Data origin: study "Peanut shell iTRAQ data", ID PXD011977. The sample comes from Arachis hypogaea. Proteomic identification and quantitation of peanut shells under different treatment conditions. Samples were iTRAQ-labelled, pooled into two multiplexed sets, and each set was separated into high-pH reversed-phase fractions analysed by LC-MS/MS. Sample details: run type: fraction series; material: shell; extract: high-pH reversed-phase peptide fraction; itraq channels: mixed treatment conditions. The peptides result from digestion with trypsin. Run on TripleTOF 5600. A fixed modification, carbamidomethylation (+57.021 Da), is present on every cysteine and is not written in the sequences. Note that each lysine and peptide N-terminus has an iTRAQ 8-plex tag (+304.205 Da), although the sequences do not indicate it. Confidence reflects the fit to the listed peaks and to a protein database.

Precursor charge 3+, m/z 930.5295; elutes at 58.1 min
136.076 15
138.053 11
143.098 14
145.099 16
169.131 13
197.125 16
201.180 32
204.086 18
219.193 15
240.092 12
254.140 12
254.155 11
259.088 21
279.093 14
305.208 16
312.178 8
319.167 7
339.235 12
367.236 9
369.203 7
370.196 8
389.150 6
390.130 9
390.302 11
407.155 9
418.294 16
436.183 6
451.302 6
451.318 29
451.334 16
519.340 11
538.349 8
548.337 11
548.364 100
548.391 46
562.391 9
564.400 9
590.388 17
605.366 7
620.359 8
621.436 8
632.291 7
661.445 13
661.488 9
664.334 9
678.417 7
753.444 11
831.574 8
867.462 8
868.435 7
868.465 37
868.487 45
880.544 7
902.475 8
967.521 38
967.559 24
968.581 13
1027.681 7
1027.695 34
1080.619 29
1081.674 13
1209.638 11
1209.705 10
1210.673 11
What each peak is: 451.318: y1, 548.364: y2, 661.445: y3, 831.574: y5, 1027.681: y7, 418.294: b1, 519.340: b2, 590.388: b3, 753.444: b4, 868.465: b5, 967.559: b6, 1080.619: b7, 390.302: a1, 562.391: a3, 367.236: internal PVGL, 407.155: internal QYD, 136.076: imm Y
Peptide: LTAYDVLEQYDFPVGLLPK
Estimated probability: 99%
Competing matches: -
Formula: C118[13C]14H205N27[15N]2O36
Calculated monoisotopic mass: 2788.5512 Da
Error: +5.5 ppm
Intensity explained: 36%
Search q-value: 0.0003
Source protein: DUF538 domain-containing protein (Ahy_B06g080557, A0A444YID0)
Position in protein: 84-102
Precursor neutral mass: 2788.567 Da
Stretches of unproven order: E8-F12, P13-V14, G15-L16